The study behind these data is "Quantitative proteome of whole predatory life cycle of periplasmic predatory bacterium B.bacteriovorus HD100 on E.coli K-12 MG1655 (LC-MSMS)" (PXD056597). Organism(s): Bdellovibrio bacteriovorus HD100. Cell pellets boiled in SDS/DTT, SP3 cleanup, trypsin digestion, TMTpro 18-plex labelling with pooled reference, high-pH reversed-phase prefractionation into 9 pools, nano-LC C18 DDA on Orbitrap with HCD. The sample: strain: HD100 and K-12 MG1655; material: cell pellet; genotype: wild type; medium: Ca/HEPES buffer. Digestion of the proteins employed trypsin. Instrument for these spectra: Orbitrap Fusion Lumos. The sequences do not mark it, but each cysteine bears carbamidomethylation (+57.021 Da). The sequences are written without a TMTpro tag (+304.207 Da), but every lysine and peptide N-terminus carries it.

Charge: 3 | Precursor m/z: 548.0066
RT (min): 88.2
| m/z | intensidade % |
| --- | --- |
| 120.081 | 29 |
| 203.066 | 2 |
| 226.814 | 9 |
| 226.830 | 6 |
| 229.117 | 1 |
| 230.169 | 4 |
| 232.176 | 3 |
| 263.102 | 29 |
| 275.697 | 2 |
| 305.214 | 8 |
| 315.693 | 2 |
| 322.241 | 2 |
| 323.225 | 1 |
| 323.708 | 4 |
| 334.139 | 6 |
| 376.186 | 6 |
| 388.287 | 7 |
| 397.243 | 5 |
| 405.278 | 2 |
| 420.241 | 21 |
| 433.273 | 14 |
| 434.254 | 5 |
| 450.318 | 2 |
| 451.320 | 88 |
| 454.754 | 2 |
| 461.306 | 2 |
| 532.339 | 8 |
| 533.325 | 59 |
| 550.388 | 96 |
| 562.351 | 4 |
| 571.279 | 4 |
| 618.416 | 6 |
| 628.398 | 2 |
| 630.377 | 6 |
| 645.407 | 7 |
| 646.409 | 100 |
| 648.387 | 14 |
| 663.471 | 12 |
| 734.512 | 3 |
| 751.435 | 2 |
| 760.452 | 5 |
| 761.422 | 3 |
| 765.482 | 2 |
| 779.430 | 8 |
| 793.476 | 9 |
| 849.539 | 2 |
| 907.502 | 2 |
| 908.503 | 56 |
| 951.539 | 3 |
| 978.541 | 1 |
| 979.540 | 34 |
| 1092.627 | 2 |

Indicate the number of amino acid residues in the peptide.
Residue count: 9.

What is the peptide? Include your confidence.
* DLLFDAIVK (0.99)

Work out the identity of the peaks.
451.320 (y1); 550.388 (y2); 275.697 (y2^2); 663.471 (y3); 734.512 (y4); 849.539 (y5); 420.241 (b1); 533.325 (b2); 646.409 (b3); 793.476 (b4); 908.503 (b5); 979.540 (b6); 1092.627 (b7); 628.398 (b3-H2O); 618.416 (a3); 765.482 (a4); 951.539 (a6); 263.102 (internal-FD); 334.139 (internal-FDA); 376.186 (internal-LFD); 120.081 (imm. F); 305.214 (cleaved tag)

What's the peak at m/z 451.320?
The ion observed at m/z 451.320 is y1. It represents the last residue (K), charge 1+.

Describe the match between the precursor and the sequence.
Expected m/z 548.0072; deviation -1.1 ppm.